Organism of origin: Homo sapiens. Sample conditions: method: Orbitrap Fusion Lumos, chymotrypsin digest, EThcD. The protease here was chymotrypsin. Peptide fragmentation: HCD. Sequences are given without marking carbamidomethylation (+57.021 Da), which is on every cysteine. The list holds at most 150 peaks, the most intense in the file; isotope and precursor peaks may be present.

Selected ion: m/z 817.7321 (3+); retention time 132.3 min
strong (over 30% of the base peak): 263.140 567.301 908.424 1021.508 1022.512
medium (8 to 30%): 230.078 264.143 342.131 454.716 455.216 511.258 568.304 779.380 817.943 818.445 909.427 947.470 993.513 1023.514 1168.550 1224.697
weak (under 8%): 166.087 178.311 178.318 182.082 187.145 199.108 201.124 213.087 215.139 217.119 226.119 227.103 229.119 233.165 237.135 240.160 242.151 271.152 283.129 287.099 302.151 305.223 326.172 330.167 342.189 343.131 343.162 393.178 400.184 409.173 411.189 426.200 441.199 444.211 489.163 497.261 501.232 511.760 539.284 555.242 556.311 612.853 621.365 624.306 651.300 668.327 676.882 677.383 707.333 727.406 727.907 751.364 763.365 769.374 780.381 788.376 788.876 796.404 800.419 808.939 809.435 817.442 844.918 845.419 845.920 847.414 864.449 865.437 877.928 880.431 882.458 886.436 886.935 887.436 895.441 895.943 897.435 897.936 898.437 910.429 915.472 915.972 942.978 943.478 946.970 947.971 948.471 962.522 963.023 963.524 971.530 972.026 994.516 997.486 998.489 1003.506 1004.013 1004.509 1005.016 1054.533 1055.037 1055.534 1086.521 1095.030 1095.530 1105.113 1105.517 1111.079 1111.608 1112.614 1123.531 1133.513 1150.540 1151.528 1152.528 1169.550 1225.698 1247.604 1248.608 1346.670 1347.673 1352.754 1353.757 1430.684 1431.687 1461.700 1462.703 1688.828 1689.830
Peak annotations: 166.087 = y1 +F | 263.140 = y2 +P | 763.365 = y7 | 1105.517 = y10 +DNL | 1430.684 = y13 +PEV | 271.152 = b2 +NR | 342.189 = b3 +A | 567.301 = b5 +PQ | 779.380 = b7 +PD | 908.424 = b8 +E | 454.716 = b8++ | 1021.508 = b9 +L | 511.258 = b9++ | 1247.604 = b11 +PE | 624.306 = b11++ | 1346.670 = b12 +V | 1461.700 = b13 +D | 788.376 = b14++ +N | 1688.828 = b15 +L | 844.918 = b15++ | 895.441 = b16++ +T | 1095.030 = b20++ | 1003.506 = b9-H2O | 886.436 = b16-H2O++ | 942.978 = b17-H2O++ | 1086.521 = b20-NH3++ | 880.431 = a8 | 993.513 = a9 | 187.145 = internal-LT-CO | 199.108 = internal-PE-CO | 201.124 = internal-EV-CO | 213.087 = internal-PD | 215.139 = internal-LT | 226.119 = internal-PQ | 227.103 = internal-PE | 229.119 = internal-EV | 230.078 = internal-DN | 287.099 = internal-DGN | 326.172 = internal-PEV | 330.167 = internal-TLD | 342.131 = internal-PDE | 343.162 = internal-DNL | 400.184 = internal-LDGN | 441.199 = internal-PEVD | 444.211 = internal-DNLT | 455.216 = internal-PDEL | 555.242 = internal-PEVDN | 668.327 = internal-PEVDNL | 264.143 = y2 isotope | 343.131 = internal-PDE isotope | 511.760 = b9++ isotope | 568.304 = b5 isotope | 780.381 = b7 isotope | 788.876 = b14++ isotope | 845.419 = b15++ isotope | 845.920 = b15++ 2nd isotope | 886.935 = b16-H2O++ isotope | 887.436 = b16-H2O++ 2nd isotope | 895.943 = b16++ isotope | 909.427 = b8 isotope | 910.429 = b8 2nd isotope | 943.478 = b17-H2O++ isotope | 994.516 = a9 isotope | 1022.512 = b9 isotope | 1023.514 = b9 2nd isotope | 1095.530 = b20++ isotope | 1248.608 = b11 isotope | 1347.673 = b12 isotope | 1431.687 = y13 isotope | 1462.703 = b13 isotope | 1689.830 = b15 isotope
Assignment: NRAPQPDELPEVDNLTLDGNPF [0.99]
Mods: none
Chemical formula: C106H163N29O38
Bond coverage: 14 of 21
Measured neutral mass: 2450.174 Da